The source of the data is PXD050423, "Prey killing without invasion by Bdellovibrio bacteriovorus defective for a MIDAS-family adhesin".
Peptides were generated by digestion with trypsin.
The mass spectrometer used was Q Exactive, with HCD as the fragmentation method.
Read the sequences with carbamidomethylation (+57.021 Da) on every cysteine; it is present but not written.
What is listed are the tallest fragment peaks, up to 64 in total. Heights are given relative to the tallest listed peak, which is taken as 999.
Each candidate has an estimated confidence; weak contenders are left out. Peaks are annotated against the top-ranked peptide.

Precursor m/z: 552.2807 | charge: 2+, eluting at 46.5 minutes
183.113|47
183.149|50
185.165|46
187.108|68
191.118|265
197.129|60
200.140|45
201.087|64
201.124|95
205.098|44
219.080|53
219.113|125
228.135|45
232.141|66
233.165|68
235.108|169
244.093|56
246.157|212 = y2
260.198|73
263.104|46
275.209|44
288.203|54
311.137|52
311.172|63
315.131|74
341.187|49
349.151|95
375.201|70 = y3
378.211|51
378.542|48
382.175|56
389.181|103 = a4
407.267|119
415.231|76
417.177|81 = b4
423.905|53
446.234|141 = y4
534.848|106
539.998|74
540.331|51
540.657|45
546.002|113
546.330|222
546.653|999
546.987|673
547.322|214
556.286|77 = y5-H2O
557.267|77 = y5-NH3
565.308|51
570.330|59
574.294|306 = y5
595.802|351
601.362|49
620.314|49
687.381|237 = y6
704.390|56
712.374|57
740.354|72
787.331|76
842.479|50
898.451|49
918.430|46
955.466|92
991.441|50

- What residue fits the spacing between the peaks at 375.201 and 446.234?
  A difference of 71.033 is observed; it matches alanine (A), residue mass 71.037.

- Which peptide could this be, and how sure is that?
  (pyro)-QSAFLQAEAR [0.99]

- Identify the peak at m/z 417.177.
  m/z 417.177 is b4: the first 4 residues (QSAF), charge 1+.

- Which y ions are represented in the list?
  y2, y3, y4, y5 and y6.

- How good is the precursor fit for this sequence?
  m/z (calc) = 552.2776; error = +5.5 ppm.

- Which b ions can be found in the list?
  b4.